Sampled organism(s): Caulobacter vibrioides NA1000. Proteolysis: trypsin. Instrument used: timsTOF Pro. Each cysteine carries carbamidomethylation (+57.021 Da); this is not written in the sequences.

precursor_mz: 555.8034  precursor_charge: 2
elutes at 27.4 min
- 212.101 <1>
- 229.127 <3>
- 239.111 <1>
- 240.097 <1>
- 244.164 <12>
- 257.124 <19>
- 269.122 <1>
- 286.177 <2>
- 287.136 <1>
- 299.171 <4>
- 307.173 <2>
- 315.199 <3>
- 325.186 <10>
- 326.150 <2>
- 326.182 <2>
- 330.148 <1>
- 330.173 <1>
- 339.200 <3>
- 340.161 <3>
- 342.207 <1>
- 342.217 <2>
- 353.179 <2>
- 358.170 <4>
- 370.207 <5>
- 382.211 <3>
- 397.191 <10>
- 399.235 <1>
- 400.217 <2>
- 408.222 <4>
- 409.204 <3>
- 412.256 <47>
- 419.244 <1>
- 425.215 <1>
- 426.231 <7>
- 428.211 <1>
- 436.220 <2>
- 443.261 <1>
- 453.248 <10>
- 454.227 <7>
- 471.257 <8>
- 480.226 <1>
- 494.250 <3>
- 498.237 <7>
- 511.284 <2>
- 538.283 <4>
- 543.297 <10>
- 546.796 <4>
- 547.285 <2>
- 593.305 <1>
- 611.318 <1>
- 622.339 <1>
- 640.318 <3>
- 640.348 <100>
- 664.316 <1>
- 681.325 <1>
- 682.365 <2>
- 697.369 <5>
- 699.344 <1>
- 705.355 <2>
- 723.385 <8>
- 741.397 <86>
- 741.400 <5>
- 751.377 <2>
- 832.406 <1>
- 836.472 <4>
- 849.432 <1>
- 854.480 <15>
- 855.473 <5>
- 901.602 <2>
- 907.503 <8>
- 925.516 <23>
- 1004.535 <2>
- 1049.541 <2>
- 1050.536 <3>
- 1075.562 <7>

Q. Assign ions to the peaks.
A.
640.35 → y6
741.40 → y7
412.26 → y4
925.52 → y9
257.12 → b3
854.48 → y8
244.16 → y2
543.30 → y5
453.25 → b5-18
397.19 → int. PMPA
471.26 → b5
907.50 → y9-18
723.39 → y7-18
454.23 → b5-17
370.21 → b4
836.47 → y8-18
299.17 → int. NAL
546.80 → precursor-18(2+)
229.13 → a3
315.20 → y3
400.22 → int. NALT
353.18 → b4-17
286.18 → int. ALT
511.28 → y10-18(2+)
547.29 → precursor-17(2+)
699.34 → b7
330.15 → int. TPM
849.43 → b9-18
443.26 → a5
239.11 → b3-18
240.10 → b3-17

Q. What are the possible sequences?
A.
  ANALTPMPAPK (very strong)

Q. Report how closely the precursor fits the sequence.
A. By calculation the m/z is 555.8024, which means an error of +1.7 ppm.

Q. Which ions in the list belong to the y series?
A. y2, y3, y4, y5, y6, y7, y8 and y9.

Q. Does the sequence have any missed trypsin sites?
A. No, none.

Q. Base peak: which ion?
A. That peak, m/z 640.348, is y6: the last 6 residues (PMPAPK), charge 1+.